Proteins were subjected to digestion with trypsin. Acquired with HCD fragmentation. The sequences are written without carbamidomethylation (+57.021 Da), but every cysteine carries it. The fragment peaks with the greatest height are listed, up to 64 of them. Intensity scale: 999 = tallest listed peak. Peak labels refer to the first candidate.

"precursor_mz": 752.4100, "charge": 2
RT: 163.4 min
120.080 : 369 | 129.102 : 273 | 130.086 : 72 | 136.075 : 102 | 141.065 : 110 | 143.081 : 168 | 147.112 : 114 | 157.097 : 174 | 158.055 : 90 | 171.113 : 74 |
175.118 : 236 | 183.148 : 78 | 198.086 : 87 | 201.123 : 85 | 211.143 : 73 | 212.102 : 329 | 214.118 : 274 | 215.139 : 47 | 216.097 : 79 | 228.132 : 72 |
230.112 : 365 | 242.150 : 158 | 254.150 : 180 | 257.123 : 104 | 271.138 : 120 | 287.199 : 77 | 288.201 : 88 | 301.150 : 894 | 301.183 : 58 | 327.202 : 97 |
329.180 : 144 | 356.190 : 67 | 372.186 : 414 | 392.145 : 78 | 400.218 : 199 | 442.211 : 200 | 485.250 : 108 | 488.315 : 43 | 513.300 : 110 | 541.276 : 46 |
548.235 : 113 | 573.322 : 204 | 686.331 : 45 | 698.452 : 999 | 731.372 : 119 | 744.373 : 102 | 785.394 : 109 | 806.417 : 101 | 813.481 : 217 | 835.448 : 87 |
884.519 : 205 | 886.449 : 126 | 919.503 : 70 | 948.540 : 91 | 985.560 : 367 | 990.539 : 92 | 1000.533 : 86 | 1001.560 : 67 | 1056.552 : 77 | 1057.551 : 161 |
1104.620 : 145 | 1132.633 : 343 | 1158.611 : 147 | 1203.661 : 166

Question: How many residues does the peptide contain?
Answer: 14 residues.

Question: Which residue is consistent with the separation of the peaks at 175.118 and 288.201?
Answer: The spacing of 113.083 matches leucine or isoleucine (L/I), whose residue mass is 113.084.

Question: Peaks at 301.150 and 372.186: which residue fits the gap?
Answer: Here the gap is 71.036, a match for alanine (A) with its residue mass of 71.037.

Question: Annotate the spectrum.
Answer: y1 at 175.118, y2 at 288.201, y4 at 488.315, y6 at 698.452, y7 at 813.481, y8 at 884.519, y9 at 985.560, y10 at 1132.633, y11 at 1203.661, b2 at 230.112, b3 at 301.150, b4 at 372.186, b2-H2O at 212.102, int AA at 143.081, int VA at 171.113, int PL-CO at 183.148, int LS at 201.123, int PL at 211.143, int VAA at 242.150, Imm-F at 120.080

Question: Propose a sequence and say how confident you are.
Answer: {"(carb)-SVAAFTADPLSLLR": "99%"}

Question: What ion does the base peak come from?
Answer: The peak at m/z 698.452 is the ion y6, which here means the last 6 residues (PLSLLR), charge 1+.